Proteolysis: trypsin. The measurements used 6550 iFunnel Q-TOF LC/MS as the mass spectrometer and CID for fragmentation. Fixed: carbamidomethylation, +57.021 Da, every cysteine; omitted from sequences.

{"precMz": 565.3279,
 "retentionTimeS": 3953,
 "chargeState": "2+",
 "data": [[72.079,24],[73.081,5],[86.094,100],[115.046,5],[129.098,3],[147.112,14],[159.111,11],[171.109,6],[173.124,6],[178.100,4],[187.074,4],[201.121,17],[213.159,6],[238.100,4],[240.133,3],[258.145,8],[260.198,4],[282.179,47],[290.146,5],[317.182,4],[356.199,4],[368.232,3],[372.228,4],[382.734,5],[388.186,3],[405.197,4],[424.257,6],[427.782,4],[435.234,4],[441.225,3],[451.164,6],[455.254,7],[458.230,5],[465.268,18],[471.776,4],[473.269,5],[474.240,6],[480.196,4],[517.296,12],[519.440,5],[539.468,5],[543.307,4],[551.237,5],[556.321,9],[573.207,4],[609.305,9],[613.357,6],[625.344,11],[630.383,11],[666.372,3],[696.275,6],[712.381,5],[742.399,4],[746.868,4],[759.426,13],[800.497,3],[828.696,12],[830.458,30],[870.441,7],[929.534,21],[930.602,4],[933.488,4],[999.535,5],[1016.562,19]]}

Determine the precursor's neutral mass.
Evaluating 2 × (m/z − 1.00728) gives 1128.641 Da.

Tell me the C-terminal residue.
It is lysine (K).

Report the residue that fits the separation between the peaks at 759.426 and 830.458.
A residue mass of 71.037, that of alanine (A), matches the observed gap of 71.032.

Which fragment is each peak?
{"y1": 147.112, "y2": 260.198, "y5": 517.296, "y6": 630.383, "y7": 759.426, "y8": 830.458, "y9": 929.534, "y9^2": 465.268, "y10": 1016.562, "b2": 201.121, "b6": 613.357, "b9": 870.441, "y7-NH3": 742.399, "y10-NH3": 999.535, "b3-H2O": 282.179, "prec-H2O^2": 556.321, "int SVA-H2O": 240.133, "int SVA": 258.145, "imm V": 72.079, "imm L/I": 86.094, "imm V M+1": 73.081}

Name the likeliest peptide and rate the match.
ISVAELGEALK
Estimated confidence: confident, 99%

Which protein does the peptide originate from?
Putative calcium-binding protein CML27 (L484_017382, W9R519, Morus notabilis), residues 40 to 50.